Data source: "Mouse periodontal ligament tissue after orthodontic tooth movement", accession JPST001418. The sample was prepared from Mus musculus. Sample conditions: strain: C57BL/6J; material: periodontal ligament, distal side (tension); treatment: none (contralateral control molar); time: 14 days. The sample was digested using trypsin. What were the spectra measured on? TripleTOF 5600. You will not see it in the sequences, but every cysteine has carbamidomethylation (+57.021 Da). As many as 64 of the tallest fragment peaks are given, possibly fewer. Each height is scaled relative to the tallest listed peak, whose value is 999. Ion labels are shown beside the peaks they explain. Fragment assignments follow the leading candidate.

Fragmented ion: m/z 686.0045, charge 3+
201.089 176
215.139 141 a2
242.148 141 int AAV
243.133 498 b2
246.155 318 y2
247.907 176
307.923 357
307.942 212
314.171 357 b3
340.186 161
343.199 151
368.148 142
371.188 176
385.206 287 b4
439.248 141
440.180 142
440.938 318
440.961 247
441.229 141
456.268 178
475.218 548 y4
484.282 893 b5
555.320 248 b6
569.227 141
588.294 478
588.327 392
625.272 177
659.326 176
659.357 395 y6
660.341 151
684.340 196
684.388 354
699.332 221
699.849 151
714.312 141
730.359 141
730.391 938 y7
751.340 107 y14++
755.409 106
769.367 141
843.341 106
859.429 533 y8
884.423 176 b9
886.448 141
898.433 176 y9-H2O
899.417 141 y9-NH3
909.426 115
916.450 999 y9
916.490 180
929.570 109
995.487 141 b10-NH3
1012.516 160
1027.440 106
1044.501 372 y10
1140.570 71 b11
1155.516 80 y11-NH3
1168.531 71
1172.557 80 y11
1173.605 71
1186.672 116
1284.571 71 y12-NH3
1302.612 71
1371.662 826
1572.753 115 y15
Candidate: LEAAVAEAEQQGEAALNDAR (99%)
Calculated monoisotopic mass: 2054.9869 Da
Error: +2.3 ppm
Cleavages seen: 13 of 19
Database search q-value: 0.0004